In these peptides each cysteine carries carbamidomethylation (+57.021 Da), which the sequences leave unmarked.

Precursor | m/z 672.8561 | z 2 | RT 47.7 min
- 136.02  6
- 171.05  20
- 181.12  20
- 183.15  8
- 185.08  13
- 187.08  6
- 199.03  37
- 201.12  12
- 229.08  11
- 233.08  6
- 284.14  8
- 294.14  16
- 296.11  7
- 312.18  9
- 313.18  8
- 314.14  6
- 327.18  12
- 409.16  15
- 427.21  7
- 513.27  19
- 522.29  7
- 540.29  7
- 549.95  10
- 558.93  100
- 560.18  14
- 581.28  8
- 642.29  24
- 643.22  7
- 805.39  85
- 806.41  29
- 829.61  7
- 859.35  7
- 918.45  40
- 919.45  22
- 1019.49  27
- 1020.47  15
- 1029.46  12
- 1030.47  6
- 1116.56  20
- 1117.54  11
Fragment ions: 185.08 [y1] | 313.18 [y2] | 513.27 [y4] | 642.29 [y5] | 805.39 [y6] | 918.45 [y7] | 1019.49 [y8] | 1116.56 [y9] | 558.93 [y9^2] | 229.08 [b2] | 427.21 [b4] | 540.29 [b5] | 919.45 [b8] | 296.11 [y2-NH3] | 549.95 [y9-H2O^2] | 522.29 [b5-H2O] | 201.12 [a2] | 409.16 [b4-H2O or y3-NH3] | 136.02 [Imm-Y] | 643.22 [y5 13C] | 806.41 [y6 13C] | 1020.47 [y8 13C] | 1117.54 [y9 13C]
ID: LDPTIYESIQR[Label:13C(6)15N(4)]
Assignment confidence: 0.99
Lower-ranked matches: nothing close
Chemical formula: C53[13C]6H95N11[15N]4O20
Calculated mass: 1343.6960 Da
Mass error: +1.2 ppm
Share of listed intensity explained: 72%
Bonds covered: 9 of 10
Protein: RuvB-like protein 1 (RVB1, Q03940)
Protein positions: 181-191

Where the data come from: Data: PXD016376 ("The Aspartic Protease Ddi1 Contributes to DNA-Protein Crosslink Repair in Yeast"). The sample is from Saccharomyces cerevisiae. Chromatin pellets in 8 M urea, reduced/alkylated, Benzonase plus LysC then trypsin digestion, C18 desalting; 50 cm C18 nano-LC (nLC1000) on Orbitrap Fusion, HCD/EThcD fragmentation, ion-trap MS/MS, SILAC quantification. Recorded for this sample: material: chromatin fraction. Proteins were cut into peptides with trypsin. Note that the data were acquired on Orbitrap Fusion with HCD fragmentation. Expect fragment mass errors of up to 0.5 m/z.